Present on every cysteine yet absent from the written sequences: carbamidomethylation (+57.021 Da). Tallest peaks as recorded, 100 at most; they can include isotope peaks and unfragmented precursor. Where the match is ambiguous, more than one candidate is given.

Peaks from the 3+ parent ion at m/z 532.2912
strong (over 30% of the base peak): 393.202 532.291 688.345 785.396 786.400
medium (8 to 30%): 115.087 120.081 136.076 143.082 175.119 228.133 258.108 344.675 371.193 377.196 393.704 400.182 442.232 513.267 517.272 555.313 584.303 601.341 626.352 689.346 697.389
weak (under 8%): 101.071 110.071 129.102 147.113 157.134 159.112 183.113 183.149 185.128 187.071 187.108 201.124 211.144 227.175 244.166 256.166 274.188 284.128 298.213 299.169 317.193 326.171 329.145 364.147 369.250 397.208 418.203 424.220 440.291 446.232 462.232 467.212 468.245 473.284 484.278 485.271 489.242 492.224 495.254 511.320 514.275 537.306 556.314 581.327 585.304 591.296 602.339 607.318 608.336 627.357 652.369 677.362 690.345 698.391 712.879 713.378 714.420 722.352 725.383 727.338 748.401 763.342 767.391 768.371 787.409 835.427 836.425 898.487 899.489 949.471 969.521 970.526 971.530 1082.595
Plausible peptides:
1) AADAALLALPPVDAMR	0.99
Elemental formula: C70H119N19O21S
Calculated monoisotopic mass: 1593.8549 Da
Intensity explained: 70%
Bonds covered: 13 of 15
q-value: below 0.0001
Precursor neutral mass: 1593.852 Da
Stretches of unproven order: A14-M15
Fragment annotation:
785.396: y7
532.291: precursor(3+)
393.202: y7(2+)
688.345: y6
786.400: y7 M+1
626.352: b7
393.704: y7(2+) M+1
258.108: b3
513.267: b6
143.082: b2
697.389: b8
689.346: y6 M+1
115.087: a2
377.196: y3
175.119: y1
344.675: y6(2+)
400.182: b5
371.193: internal DAAL
369.250: internal AALL
492.224: y4
256.166: internal AAL
969.521: y9
298.213: internal ALL
185.128: internal AL
787.409: y7 M+2
591.296: y5
329.145: b4
898.487: y8
157.134: internal AL-CO
690.345: y6 M+2
970.526: y9 M+1
627.357: b7 M+1
187.071: internal AD
211.144: internal LP
899.489: y8 M+1
698.391: b8 M+1
608.336: b7-H2O
514.275: b6 M+1
767.391: y7-H2O
183.149: internal LP-CO
971.530: y9 M+2
227.175: internal LL
485.271: a6
1082.595: y10
768.371: y7-NH3
495.254: b6-H2O

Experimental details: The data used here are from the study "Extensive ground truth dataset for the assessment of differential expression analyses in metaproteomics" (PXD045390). Digestion enzyme: trypsin. Mass spectrometer Orbitrap Exploris 480, fragmentation HCD.